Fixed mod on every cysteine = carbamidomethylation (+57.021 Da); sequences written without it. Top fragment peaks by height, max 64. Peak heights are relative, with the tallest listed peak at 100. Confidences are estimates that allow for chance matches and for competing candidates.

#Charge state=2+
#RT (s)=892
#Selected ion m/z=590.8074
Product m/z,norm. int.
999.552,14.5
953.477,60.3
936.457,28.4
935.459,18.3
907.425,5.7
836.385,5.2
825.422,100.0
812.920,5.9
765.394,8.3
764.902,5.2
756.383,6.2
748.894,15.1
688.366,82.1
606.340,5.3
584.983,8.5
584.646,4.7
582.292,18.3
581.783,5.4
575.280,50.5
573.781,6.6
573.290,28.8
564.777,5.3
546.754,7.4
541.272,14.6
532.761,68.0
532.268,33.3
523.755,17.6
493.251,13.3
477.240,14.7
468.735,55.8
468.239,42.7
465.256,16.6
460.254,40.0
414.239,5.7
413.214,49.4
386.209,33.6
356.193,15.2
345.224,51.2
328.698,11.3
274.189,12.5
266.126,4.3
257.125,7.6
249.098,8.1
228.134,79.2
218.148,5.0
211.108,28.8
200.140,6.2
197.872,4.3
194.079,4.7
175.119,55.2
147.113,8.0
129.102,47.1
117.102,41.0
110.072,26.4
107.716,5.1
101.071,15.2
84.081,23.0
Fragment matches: 175.119 y1+ +R | 274.189 y2+ +V | 345.224 y3+ +A | 460.254 y4+ +D | 575.280 y5+ +D | 688.366 y6+ +L | 825.422 y7+ +H | 413.214 y7++ | 953.477 y8+ +Q | 477.240 y8++ | 541.272 y9++ +Q | 228.134 b2+ +VQ | 356.193 b3+ +Q | 493.251 b4+ +H | 606.340 b5+ +L | 836.385 b7+ +DD | 907.425 b8+ +A | 935.459 y8-H2O+ | 936.457 y8-NH3+ | 468.239 y8-H2O++ | 468.735 y8-NH3++ | 532.268 y9-H2O++ | 532.761 y9-NH3++ | 211.108 b2-NH3+ | 200.140 a2+ | 465.256 a4+ | 582.292 precursor-NH3++ | 257.125 int. QQ | 266.126 int. QH | 101.071 Q immonium | 110.072 H immonium
Sequence: VQQHLDDAVR
Confidence: near certain
Competing matches: none found
Modifications: none; Elemental formula: C49H81N17O17; Calculated monoisotopic mass: 1179.5996 Da; Bonds covered: 9 of 9; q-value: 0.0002; Protein's organism: Frankia alni; Precursor neutral mass: 1179.600 Da; Order taken from the database: none

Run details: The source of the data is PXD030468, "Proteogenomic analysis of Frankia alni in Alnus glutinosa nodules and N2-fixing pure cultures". The biological source of the sample is Frankia alni. The sample: strain: ACN14a. Protein cleavage by trypsin. The data come from Q Exactive HF.